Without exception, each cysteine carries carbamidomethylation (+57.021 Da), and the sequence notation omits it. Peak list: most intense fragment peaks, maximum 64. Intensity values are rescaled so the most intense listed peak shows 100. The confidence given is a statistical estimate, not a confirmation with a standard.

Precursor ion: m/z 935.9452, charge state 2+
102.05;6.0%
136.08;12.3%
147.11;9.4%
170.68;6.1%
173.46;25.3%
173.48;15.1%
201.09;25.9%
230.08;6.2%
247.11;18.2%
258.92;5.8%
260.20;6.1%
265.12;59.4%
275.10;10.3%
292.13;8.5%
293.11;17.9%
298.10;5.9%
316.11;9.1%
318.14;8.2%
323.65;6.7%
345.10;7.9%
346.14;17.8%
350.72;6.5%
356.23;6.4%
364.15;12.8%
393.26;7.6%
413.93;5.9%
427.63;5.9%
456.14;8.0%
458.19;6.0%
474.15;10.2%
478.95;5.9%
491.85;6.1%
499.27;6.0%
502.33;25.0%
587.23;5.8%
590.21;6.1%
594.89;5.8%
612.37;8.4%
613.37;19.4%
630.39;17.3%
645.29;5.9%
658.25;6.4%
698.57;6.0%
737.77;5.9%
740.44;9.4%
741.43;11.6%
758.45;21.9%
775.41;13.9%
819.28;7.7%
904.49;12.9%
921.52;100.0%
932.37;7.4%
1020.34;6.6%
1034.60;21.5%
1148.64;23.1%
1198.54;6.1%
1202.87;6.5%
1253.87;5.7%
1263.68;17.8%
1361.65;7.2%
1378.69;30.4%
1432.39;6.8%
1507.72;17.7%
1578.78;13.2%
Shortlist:
#1 EYAEDDNIYQQK(gg)IK, 0.99
Modified residues: a diglycine remnant of ubiquitin on K12
Elemental formula: C81H123N21O30
Intensity explained: 72%
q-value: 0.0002
Protein match: Ubiquitin thioesterase OTUB1 (Otub1, Q7TQI3)
Taxon: Mus musculus
Precursor neutral mass: 1869.876 Da
Assigned peaks: {"921.52": "y6", "265.12": "a2", "1378.69": "y10", "201.09": "int. AE", "502.33": "y3", "1148.64": "y8", "758.45": "y5", "1034.60": "y7", "613.37": "y4-NH3", "293.11": "b2", "1263.68": "y9", "346.14": "b3-H2O", "1507.72": "y11", "630.39": "y4", "1578.78": "y12", "904.49": "y6-NH3", "364.15": "b3", "136.08": "immonium Y", "741.43": "y5-NH3", "275.10": "b2-H2O", "474.15": "int. EDDN", "147.11": "y1", "316.11": "int. AED", "292.13": "int. YQ", "345.10": "int. DDN", "819.28": "b7-H2O", "932.37": "b8-H2O", "1361.65": "y10-NH3", "356.23": "int. K(gg)I", "230.08": "int. DN", "590.21": "b5-H2O", "260.20": "y2", "458.19": "int. DDNI", "102.05": "a1", "298.10": "int. AED-H2O"}

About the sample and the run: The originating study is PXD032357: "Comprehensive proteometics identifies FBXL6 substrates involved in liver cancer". Sample: Mus musculus. Conditions of this sample: material: liver tissue; health: hepatocellular carcinoma. Peptides were generated by digestion with trypsin. The measurements used Orbitrap Fusion as the mass spectrometer and HCD for fragmentation.